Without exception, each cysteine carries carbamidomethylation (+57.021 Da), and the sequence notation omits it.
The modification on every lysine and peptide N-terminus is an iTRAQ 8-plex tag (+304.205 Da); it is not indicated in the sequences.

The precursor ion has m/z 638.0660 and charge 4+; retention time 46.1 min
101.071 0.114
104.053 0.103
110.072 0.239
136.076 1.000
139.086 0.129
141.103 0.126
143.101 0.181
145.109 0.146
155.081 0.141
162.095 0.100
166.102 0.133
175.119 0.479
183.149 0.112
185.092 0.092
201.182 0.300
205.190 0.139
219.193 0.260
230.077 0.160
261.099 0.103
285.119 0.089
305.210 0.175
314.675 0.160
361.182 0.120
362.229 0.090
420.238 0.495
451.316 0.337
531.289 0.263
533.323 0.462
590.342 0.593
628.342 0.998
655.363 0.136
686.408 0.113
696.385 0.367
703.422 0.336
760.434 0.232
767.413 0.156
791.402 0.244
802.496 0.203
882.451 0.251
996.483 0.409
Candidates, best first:
1. DLYAN[Deamidated]NVLSGGTTM[Oxidation]YPGIADR - good, 90%
2. DLYANN[Deamidated]VLSGGTTM[Oxidation]YPGIADR - speculative, 5%
The doubt is over which residue is modified.
Modifications: deamidation on N5 and oxidation on M14
Precursor error: -2.9 ppm
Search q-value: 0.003
What each peak is for the first candidate: imm. M (104.053); imm. Y (136.076); PG internal (155.081); y1 (175.119); N[Deamidated]N internal (230.077); cleaved tag (305.210); y6++ (314.675); y3 (361.182); b1 (420.238); y5 (531.289); b2 (533.323); y6 (628.342); b3 (696.385); b4 (767.413); y7 (791.402); b5 (882.451); b6 (996.483)

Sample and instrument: The peptides result from digestion with trypsin. Acquisition instrument: Q Exactive.